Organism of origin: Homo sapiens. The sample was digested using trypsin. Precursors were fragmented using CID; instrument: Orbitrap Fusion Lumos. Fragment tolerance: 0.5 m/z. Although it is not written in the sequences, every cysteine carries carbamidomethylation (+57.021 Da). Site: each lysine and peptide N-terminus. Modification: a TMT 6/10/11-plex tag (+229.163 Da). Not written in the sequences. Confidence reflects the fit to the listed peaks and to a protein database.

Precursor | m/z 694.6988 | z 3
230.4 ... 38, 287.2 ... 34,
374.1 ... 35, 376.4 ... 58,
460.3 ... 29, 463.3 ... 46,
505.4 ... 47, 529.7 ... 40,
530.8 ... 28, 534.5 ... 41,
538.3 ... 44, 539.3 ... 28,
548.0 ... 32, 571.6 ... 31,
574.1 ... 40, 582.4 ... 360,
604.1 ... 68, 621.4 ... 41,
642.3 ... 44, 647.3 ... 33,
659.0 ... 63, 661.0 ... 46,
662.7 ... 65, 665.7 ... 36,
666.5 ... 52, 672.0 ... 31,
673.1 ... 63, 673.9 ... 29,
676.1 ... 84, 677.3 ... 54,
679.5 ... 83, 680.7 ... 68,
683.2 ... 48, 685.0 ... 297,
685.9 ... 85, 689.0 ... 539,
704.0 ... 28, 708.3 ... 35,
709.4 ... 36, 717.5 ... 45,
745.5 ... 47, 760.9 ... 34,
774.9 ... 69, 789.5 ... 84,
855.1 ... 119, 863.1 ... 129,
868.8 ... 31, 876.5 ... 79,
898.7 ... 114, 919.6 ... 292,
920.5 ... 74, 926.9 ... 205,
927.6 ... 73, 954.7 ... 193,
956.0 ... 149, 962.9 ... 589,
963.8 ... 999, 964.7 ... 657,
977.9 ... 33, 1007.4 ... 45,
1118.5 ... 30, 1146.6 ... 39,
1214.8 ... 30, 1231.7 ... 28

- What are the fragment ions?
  {"p-H2O+++": 689.0, "b9++": 582.4, "y7": 919.6, "y14++": 855.1, "y15++": 898.7, "b5": 676.1, "y13++": 789.5, "b7": 876.5, "y7 M+1": 920.5, "b13++": 774.9, "y9++": 604.1, "y1": 376.4, "b6-H2O": 745.5, "b3": 505.4, "y2": 463.3, "y8++": 538.3, "y4": 621.4, "y3": 534.5, "y5": 708.3, "b1": 287.2, "y11++": 704.0}

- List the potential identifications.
  GSMGNSIMRPNSSASK
Confidence: 99%

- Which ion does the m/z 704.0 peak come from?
  That peak, m/z 704.0, is y11++: the last 11 residues (SIMRPNSSASK), charge 2+.

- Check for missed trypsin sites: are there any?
  There are none.